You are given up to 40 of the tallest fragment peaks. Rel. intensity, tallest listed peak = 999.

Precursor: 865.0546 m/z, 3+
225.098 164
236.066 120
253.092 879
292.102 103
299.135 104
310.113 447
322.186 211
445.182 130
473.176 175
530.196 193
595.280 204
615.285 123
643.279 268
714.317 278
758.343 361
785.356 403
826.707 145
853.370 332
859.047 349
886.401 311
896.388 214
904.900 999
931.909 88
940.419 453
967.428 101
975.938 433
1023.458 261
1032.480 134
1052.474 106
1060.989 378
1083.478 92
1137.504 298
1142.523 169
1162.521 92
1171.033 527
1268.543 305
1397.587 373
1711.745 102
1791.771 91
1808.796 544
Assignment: DHGYGLAAPSNIEMNHQYGSEFR
How sure: 0.99
Modifications: none | Molecular formula: C112H161N33O37S | Calculated mass: 2592.1452 Da | Precursor mass error: -1.2 ppm | Intensity explained: 96% | Bond coverage: 18 of 22 | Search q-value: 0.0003 | Precursor neutral mass: 2592.142 Da | Residues the ladder does not order: S10-N11, G19-E21, F22-R23
Fragment assignments:
m/z 904.900: y15++
m/z 253.092: b2
m/z 1808.796: y15
m/z 1171.033: y21++
m/z 940.419: y16++
m/z 310.113: b3
m/z 975.938: y17++
m/z 785.356: b8
m/z 1060.989: y19++
m/z 1397.587: y11
m/z 758.343: y6
m/z 859.047: p-H2O+++
m/z 886.401: y7
m/z 1268.543: y10
m/z 1137.504: y9
m/z 714.317: b7
m/z 643.279: b6
m/z 1023.458: y8
m/z 896.388: y15-NH3++
m/z 322.186: y2
m/z 595.280: y5
m/z 530.196: b5
m/z 473.176: b4
m/z 1142.523: y20++
m/z 225.098: a2
m/z 826.707: y22+++
m/z 1032.480: y18++
m/z 445.182: a4
m/z 615.285: a6
m/z 1052.474: y19-NH3++
m/z 299.135: internal PSN
m/z 292.102: b3-H2O
m/z 1711.745: y14
m/z 967.428: y17-NH3++
m/z 1083.478: b11
m/z 1162.521: y21-NH3++
m/z 1791.771: y15-NH3
m/z 931.909: y16-NH3++

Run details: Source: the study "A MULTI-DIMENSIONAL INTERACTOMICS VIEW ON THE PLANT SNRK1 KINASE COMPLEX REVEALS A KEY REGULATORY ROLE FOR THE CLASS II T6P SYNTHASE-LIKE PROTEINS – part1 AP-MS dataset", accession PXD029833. The sample derives from Arabidopsis thaliana. enzyme=trypsin.